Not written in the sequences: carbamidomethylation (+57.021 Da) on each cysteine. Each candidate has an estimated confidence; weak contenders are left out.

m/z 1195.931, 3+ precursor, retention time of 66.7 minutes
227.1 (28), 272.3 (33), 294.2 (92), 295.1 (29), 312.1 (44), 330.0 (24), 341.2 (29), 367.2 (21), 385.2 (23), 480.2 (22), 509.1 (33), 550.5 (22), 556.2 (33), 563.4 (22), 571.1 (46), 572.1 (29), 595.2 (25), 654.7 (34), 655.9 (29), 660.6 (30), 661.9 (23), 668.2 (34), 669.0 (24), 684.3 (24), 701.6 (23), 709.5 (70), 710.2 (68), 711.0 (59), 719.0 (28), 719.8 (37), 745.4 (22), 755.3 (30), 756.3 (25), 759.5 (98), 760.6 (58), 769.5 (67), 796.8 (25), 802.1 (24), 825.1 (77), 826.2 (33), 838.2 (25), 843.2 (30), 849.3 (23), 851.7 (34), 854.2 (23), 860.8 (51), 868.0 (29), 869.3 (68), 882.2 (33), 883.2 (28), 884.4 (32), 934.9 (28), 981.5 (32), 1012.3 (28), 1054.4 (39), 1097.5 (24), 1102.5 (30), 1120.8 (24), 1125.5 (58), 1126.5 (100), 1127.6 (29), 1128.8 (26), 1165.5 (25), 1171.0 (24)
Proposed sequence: TGGNFNNHIGLPLTVLAMPENTEIAVLEMGM[Oxidation]SAK
Conf.: 70%
Runners-up: TGGNFNNHIGLPLTVLAMPENTEIAVLEM[Oxidation]GMSAK [20%]
These differ only in where the modification sits.
Species: Bacillus subtilis
Observed mass: 3584.771 Da
Annotation, assuming the first: 1126.5: y(21)(2+), 825.1: b(16)(2+), 769.5: y(7), 1125.5: b(11), 860.8: b(17)(2+), 312.1: b(4)-H2O, 668.2: b(13)(2+), 509.1: y(5), 882.2: y(8), 981.5: y(9), 755.3: y(14)(2+), 1012.3: b(10), 719.0: b(14)(2+), 1165.5: y(11), 330.0: b(4), 1097.5: a(11), 385.2: y(7)(2+), 563.4: b(11)(2+)

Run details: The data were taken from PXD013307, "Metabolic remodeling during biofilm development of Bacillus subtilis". The sample derives from Bacillus subtilis subsp. subtilis NCIB 3610 = ATCC 6051 = DSM 10. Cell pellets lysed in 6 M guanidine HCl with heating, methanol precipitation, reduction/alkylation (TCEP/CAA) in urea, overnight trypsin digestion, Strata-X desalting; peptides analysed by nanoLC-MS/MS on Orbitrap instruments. Digest: trypsin. Which fragmentation method? HCD. Expect fragment mass errors of up to 0.5 m/z.